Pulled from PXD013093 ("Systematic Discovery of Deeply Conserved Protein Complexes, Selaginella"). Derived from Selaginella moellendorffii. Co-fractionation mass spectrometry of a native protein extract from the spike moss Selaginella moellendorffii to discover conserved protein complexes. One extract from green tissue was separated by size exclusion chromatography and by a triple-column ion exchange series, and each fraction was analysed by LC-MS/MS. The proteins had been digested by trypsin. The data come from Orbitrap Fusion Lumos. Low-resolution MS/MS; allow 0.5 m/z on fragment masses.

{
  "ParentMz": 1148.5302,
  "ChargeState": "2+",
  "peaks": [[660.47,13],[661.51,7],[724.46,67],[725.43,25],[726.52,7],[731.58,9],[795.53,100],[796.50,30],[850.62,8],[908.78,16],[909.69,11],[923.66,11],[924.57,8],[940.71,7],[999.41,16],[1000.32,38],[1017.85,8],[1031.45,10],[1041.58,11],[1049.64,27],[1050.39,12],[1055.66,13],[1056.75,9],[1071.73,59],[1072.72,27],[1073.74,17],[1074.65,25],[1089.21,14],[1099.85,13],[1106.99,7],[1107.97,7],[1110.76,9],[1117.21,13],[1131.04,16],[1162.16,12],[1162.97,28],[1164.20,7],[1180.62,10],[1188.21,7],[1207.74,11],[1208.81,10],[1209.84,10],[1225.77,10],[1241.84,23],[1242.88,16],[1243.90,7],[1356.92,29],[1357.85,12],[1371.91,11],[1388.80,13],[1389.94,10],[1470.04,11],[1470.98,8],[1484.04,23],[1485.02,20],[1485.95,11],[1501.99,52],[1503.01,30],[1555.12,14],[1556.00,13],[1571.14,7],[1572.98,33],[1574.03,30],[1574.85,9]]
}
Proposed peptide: VYSM(+15.99)DNTIDGLYIAPAFM(+15.99)DK
Match confidence: 90%
Mods: oxidation on M4 and oxidation on M18
Formula: C102H154N22O34S2
Calculated mass: 2295.0439 Da
Precursor error: +0.8 ppm
Explained intensity: 64%
Bonds covered: 9 of 19
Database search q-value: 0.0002
Neutral mass: 2295.046 Da
Annotation:
m/z 795.53: y7
m/z 724.46: y6
m/z 1071.73: y9
m/z 1501.99: b13
m/z 1572.98: b14
m/z 1574.03: b14 isotope
m/z 796.50: y7 isotope
m/z 1503.01: b13 isotope
m/z 1356.92: y12
m/z 1072.72: y9 isotope
m/z 725.43: y6 isotope
m/z 1241.84: y11
m/z 1484.04: b13-H2O
m/z 1485.02: b13-H2O isotope
m/z 1242.88: y11 isotope
m/z 908.78: y8
m/z 1388.80: b12
m/z 1055.66: b9
m/z 1357.85: y12 isotope
m/z 1207.74: b11-H2O
m/z 923.66: b8-NH3
m/z 1470.04: y13
m/z 909.69: y8 isotope
m/z 1225.77: b11
m/z 1389.94: b12 isotope
m/z 1208.81: b11-H2O isotope
m/z 1056.75: b9 isotope
m/z 1017.85: y18++
m/z 924.57: b8-NH3 isotope
m/z 1470.98: y13 isotope
m/z 940.71: b8
m/z 1571.14: y14